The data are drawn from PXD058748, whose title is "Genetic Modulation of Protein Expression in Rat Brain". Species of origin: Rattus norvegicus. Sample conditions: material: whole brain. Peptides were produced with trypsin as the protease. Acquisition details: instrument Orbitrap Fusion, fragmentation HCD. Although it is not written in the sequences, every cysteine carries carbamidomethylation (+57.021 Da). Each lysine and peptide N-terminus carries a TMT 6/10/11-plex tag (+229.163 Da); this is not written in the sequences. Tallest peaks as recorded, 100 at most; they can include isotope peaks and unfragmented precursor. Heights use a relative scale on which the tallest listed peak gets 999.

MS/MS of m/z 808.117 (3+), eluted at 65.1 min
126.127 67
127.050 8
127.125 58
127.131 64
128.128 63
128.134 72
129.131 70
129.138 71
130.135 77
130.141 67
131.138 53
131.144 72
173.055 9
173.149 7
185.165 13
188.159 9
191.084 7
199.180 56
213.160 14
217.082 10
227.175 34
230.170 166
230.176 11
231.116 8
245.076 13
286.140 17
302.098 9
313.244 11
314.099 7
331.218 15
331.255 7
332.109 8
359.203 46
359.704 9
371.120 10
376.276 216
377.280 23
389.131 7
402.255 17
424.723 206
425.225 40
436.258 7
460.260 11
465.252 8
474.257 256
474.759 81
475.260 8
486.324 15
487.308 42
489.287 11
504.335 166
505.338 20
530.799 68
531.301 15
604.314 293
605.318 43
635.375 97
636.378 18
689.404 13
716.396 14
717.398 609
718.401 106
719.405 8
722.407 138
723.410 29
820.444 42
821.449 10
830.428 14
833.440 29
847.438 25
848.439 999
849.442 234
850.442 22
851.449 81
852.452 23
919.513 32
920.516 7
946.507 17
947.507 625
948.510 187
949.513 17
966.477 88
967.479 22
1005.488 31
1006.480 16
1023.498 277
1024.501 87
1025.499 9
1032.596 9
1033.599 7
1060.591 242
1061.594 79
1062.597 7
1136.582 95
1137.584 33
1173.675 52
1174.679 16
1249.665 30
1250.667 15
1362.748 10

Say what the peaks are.
376.276,y1
504.335,y2
635.375,y3
722.407,y4
851.449,y5
966.477,y6
1023.498,y7
1136.582,y8
1249.665,y9
1362.748,y10
331.218,b1
402.255,b2
489.287,b3
604.314,b4
717.398,b5
848.439,b6
947.507,b7
1060.591,b8
1173.675,b9
486.324,y2-H2O
487.308,y2-NH3
833.440,y5-H2O
1005.488,y7-H2O
830.428,b6-H2O
689.404,a5
820.444,a6
919.513,a7
1032.596,a8
173.055,internal GD
185.165,internal VL-CO
199.180,internal LL-CO
213.160,internal VL
217.082,internal ES
227.175,internal LL
231.116,internal MV
245.076,internal DE
286.140,internal LGD
302.098,internal GDE
314.099,internal DES-H2O
332.109,internal DES
389.131,internal GDES
230.170,tag ion
126.127,reporter
127.125,reporter
127.131,reporter
128.128,reporter
128.134,reporter
129.131,reporter
129.138,reporter
130.135,reporter
130.141,reporter
131.138,reporter
131.144,reporter
377.280,y1 isotope
505.338,y2 isotope
605.318,b4 isotope
636.378,y3 isotope
718.401,b5 isotope
719.405,b5 2nd isotope
723.410,y4 isotope
821.449,a6 isotope
849.442,b6 isotope
850.442,b6 2nd isotope
852.452,y5 isotope
920.516,a7 isotope
948.510,b7 isotope
949.513,b7 2nd isotope
967.479,y6 isotope
1024.501,y7 isotope
1025.499,y7 2nd isotope
1033.599,a8 isotope
1061.594,b8 isotope
1062.597,b8 2nd isotope
1137.584,y8 isotope
1174.679,b9 isotope
1250.667,y9 isotope

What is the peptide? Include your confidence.
TASDLMVLLLLGDESMQK - 0.99

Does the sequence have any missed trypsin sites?
No, none.

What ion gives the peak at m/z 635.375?
Peak at m/z 635.375, assigned y3: the last 3 residues (MQK), charge 1+.

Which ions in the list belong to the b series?
b1, b2, b3, b4, b5, b6, b7, b8 and b9.

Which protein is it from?
Rap1 GTPase-GDP dissociation stimulator 1 (Rap1gds1, A0A0G2K1D2), residues 291 to 308.